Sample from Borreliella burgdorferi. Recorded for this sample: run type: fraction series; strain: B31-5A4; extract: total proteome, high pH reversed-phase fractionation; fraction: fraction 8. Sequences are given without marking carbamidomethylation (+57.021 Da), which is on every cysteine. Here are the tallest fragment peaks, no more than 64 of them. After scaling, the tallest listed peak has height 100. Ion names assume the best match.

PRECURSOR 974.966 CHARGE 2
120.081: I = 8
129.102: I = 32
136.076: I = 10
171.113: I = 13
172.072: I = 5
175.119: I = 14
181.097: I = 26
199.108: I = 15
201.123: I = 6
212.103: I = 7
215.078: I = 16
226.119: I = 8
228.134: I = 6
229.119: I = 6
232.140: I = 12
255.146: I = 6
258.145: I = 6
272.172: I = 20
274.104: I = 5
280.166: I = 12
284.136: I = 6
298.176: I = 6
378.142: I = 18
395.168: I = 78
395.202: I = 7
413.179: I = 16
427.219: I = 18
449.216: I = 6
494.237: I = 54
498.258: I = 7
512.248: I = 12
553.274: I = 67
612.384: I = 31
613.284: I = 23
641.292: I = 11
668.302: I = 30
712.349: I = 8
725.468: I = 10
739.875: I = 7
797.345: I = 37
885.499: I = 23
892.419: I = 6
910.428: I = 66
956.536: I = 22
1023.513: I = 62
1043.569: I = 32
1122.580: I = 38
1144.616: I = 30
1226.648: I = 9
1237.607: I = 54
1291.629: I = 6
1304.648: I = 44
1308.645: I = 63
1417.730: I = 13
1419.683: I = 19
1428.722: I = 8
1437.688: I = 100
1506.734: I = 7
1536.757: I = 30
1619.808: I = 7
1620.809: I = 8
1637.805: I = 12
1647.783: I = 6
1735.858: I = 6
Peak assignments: y1 +R 175.119 | y2 +G 232.140 | y3 +Y 395.202 | y5 +GT 553.274 | y6 +D 668.302 | y7 +E 797.345 | y8 +L 910.428 | y9 +I 1023.513 | y10 +V 1122.580 | y11 +D 1237.607 | y12 +A 1308.645 | y13 +E 1437.688 | y14 +V 1536.757 | y15 +T 1637.805 | y8-H2O 892.419 | y12-NH3 1291.629 | y13-H2O 1419.683 | y15-H2O 1619.808 | int(PT-CO) 171.113 | int(PT-H2O) 181.097 | int(PT) 199.108 | int(TV) 201.123 | int(VE) 229.119 | int(DGT) 274.104 | int(PTV-H2O) 280.166 | int(PTV) 298.176 | int(PTVE) 427.219 | int(PTVEA) 498.258 | int(PTVEAD) 613.284 | immonium Y 136.076 | y15-H2O 13C 1620.809
Candidates:
  [Acetyl]-GN[Deamidated]PTVEADVILEDGTYGR (99%)
Modified residues: acetylation on the N-terminus and deamidation on N2